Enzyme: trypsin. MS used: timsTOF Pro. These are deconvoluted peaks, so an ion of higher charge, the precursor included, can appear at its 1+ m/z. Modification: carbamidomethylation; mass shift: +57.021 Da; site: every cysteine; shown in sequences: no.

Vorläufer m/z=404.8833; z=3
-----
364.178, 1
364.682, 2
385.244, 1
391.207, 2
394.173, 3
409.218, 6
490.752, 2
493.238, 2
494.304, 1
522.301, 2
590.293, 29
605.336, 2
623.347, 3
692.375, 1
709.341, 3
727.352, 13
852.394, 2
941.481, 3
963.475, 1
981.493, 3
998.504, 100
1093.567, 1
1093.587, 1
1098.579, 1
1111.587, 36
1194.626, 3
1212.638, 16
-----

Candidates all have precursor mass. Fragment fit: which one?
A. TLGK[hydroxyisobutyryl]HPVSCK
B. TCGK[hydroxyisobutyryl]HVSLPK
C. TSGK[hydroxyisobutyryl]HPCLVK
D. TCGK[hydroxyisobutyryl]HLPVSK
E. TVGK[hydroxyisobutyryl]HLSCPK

TLGK[hydroxyisobutyryl]HPVSCK, labeled A. Matched b and y ions by option: 9 for A, 1 for B, 1 for C, 1 for D and 1 for E.

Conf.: 0.90
Annotated peaks: 364.18 y6++ | 385.24 int LGK[hydroxyisobutyryl] | 394.17 y3 | 409.22 int GK[hydroxyisobutyryl]H | 490.75 y8-H2O++ | 493.24 y4 | 522.30 int LGK[hydroxyisobutyryl]H | 590.29 y5 | 605.34 b5-H2O | 623.35 b5 | 709.34 y6-H2O | 727.35 y6 | 941.48 y7 | 998.50 y8 | 1093.57 y9-H2O | 1111.59 y9 | 1212.64 precursor